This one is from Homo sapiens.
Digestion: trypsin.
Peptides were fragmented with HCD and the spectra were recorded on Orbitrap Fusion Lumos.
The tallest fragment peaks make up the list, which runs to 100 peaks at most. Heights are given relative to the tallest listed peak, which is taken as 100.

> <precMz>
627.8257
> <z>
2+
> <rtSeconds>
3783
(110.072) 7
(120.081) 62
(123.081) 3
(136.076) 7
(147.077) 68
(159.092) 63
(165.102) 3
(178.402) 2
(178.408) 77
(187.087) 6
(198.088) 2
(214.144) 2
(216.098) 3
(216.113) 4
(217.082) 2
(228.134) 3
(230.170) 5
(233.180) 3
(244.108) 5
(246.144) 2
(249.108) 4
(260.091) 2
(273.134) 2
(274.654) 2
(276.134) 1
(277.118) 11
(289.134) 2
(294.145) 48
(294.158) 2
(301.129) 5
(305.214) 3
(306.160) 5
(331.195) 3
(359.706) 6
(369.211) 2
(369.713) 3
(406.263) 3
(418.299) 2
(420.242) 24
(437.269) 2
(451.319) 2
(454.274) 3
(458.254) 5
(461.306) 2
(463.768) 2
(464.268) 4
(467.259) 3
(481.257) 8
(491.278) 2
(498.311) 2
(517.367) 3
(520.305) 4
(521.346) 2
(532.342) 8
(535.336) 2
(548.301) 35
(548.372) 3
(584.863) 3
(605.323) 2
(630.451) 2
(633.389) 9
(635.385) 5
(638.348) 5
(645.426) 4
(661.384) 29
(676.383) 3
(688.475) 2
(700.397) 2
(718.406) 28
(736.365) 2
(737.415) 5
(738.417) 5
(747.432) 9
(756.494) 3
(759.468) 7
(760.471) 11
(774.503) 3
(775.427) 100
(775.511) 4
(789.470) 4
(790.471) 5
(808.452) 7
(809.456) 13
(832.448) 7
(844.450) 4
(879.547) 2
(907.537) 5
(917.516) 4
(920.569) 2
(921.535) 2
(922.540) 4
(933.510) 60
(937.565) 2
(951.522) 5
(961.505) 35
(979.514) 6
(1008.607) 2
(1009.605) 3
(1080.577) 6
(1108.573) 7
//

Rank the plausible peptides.
  (tmtpro)-DQLGGWFQ | firm

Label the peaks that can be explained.
120.08: F immonium, 147.08: y1, 159.09: W immonium, 216.11: int(GW-CO), 228.13: int(LGG), 244.11: int(GW), 276.13: y2-H2O, 277.12: y2-NH3, 294.15: y2, 301.13: int(GGW), 305.21: cleaved tag, 420.24: b1, 520.31: a2, 548.30: b2, 633.39: a3, 661.38: b3, 700.40: b4-H2O, 718.41: b4, 747.43: a5, 775.43: b5, 933.51: a6, 961.51: b6, 1080.58: a7, 1108.57: b7

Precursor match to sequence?
theoretical_mz=627.8255; error=+0.3 ppm.